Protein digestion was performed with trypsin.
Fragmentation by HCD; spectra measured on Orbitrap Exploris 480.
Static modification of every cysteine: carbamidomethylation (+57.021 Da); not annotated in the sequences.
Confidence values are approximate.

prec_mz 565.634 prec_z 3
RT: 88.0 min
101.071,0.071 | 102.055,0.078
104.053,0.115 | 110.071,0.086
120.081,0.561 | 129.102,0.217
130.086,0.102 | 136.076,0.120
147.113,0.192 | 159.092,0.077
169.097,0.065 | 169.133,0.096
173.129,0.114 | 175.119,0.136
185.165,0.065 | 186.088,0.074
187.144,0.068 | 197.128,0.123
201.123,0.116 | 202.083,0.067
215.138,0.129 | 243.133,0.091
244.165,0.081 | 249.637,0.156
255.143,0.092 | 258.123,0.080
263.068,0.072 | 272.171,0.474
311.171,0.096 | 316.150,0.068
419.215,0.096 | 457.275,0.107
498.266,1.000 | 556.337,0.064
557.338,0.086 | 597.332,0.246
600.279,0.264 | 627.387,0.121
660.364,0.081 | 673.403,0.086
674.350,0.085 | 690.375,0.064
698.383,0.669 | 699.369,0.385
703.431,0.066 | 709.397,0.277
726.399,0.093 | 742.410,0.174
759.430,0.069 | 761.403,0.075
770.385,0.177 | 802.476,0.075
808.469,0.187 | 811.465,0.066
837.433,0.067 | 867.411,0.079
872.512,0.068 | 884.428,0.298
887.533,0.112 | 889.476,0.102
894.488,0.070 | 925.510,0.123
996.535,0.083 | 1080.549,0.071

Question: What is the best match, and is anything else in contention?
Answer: M(ox)PLNQVANITVPEPR, probability 99%

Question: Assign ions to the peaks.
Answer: 175.119 is y1; 272.171 is y2; 498.266 is y4; 249.637 is y4++; 597.332 is y5; 698.383 is y6; 811.465 is y7; 925.510 is y8; 600.279 is b5; 770.385 is b7; 884.428 is b8; 255.143 is y2-NH3; 1080.549 is b10-H2O; 169.133 is VP-CO internal; 173.129 is TV-CO internal; 186.088 is AN internal; 187.144 is IT-CO internal; 197.128 is VP internal; 201.123 is TV internal; 215.138 is IT internal; 101.071 is imm Q; 102.055 is imm E; 104.053 is imm M
Probable second peptide in the scan: VGRPVAEVFDAVVNPK, charge 3, m/z 566.32; its peaks: 147.113 is y1; 244.165 is y2; 457.275 is y4; 709.397 is b7; 742.410 is y7; 808.469 is b8; 889.476 is y8